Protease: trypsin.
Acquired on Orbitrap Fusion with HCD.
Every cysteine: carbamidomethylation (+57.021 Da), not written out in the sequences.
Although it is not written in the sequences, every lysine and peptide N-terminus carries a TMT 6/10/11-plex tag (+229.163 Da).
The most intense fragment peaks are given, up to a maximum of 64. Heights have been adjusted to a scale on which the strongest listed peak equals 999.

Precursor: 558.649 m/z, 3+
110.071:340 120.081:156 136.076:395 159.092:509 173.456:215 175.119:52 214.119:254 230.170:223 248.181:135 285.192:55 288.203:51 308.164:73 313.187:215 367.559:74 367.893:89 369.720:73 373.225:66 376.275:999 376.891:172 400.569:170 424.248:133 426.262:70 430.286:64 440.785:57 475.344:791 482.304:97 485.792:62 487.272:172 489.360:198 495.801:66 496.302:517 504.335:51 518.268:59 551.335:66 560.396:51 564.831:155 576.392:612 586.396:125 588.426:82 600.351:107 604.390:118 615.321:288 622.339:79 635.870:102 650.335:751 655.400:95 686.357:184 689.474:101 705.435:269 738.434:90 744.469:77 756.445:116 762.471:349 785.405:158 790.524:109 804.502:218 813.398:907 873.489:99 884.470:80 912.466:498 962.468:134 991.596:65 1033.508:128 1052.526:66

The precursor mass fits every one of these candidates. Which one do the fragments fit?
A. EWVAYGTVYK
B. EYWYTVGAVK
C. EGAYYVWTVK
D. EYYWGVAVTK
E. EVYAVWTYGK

(C)

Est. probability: 99%
Matched peaks: 136.08 (Imm-Y) | 159.09 (Imm-W) | 230.17 (tag ion) | 373.23 (y4-NH3 2+) | 376.28 (y1) | 475.34 (y2) | 487.27 (b3) | 576.39 (y3) | 622.34 (a4) | 650.34 (b4) | 762.47 (y4) | 785.41 (a5) | 813.40 (b5) | 884.47 (a6) | 912.47 (b6)